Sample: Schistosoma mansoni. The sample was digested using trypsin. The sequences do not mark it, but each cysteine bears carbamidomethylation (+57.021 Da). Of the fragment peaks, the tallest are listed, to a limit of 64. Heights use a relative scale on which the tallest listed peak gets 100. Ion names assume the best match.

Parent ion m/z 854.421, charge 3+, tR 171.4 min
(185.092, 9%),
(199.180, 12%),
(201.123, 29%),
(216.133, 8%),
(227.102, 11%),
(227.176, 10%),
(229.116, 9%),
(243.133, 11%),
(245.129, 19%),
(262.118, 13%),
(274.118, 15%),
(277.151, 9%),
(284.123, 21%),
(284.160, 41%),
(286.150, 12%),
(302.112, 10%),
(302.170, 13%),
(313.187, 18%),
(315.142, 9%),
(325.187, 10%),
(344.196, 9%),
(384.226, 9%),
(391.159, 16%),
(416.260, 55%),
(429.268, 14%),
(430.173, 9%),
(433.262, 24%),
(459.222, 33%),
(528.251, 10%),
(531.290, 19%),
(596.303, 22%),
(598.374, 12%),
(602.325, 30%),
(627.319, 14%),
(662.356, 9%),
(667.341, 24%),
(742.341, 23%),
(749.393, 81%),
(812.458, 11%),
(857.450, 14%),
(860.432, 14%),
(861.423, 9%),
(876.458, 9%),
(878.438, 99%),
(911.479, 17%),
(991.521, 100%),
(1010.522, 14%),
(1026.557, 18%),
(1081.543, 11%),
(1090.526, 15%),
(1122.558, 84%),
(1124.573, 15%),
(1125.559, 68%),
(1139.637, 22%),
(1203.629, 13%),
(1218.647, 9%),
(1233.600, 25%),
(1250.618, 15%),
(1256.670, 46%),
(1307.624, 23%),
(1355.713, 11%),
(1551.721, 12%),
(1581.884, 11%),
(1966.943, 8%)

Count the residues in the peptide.
Its length is 22 residues.

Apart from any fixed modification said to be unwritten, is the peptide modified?
No, nothing to report.

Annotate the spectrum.
416.260: y(3)
531.290: y(4)
602.325: y(5)
749.393: y(6)
878.438: y(7)
991.521: y(8)
1122.558: y(9)
1250.618: y(10)
1551.721: y(12)
384.226: b(4)
667.341: b(7)
1010.522: b(10)
1125.559: b(11)
286.150: y(2)-17
860.432: y(7)-18
1233.600: y(10)-17
185.092: PS internal
201.123: DI-28 internal
216.133: SK internal
227.102: EP internal
229.116: DI internal
243.133: LE internal
245.129: PF internal
274.118: DW-28 internal
284.123: PGE internal
302.112: DW internal
313.187: PSK internal
344.196: PFV internal
430.173: DWQ internal
459.222: PFVD internal
596.303: PSKPGE internal

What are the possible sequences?
APSKPGEPFVDWQMLEFADIQR, 0.99